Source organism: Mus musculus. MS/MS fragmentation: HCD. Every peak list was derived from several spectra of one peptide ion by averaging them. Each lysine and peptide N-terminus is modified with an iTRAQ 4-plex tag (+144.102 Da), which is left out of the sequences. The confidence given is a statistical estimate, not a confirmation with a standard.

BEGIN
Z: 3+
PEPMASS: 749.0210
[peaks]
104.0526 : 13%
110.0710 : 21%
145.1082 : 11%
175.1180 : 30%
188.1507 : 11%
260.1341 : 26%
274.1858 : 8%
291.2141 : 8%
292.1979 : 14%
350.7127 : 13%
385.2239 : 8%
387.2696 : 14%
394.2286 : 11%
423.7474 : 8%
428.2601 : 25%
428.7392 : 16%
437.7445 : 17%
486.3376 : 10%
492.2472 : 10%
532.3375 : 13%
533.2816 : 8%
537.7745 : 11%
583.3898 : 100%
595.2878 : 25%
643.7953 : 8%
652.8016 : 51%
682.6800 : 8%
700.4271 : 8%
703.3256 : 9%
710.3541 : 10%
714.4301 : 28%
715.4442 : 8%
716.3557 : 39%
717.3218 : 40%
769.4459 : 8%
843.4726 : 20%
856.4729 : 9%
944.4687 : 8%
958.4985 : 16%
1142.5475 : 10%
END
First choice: DKPASSMS(ph)DDEMPVLVR, 50% / DKPAS(ph)SMSDDEMPVLVR, 25% / DKPASS(ph)MSDDEMPVLVR, 20%
These differ only in where the modification sits.
Peak identities for the leading candidate:
583.3898: y5
652.8016: b10-H3PO4^2
717.3218: b11-H3PO4^2
716.3557: precursor-H3PO4^3
175.1180: y1
714.4301: y6
260.1341: b1
595.2878: b9-H3PO4^2
843.4726: y7
437.7445: b6^2
958.4985: y8
428.7392: b6-H2O^2
292.1979: y5^2
387.2696: y3
350.7127: b4^2
104.0526: immonium M
537.7745: b8-H3PO4^2
145.1082: cleaved tag
394.2286: b5^2
1142.5475: y10-H3PO4
486.3376: y4
856.4729: b6-H2O
385.2239: b5-H2O^2
715.4442: y6+i
769.4459: b5-H2O
274.1858: y2
944.4687: y16-H3PO4^2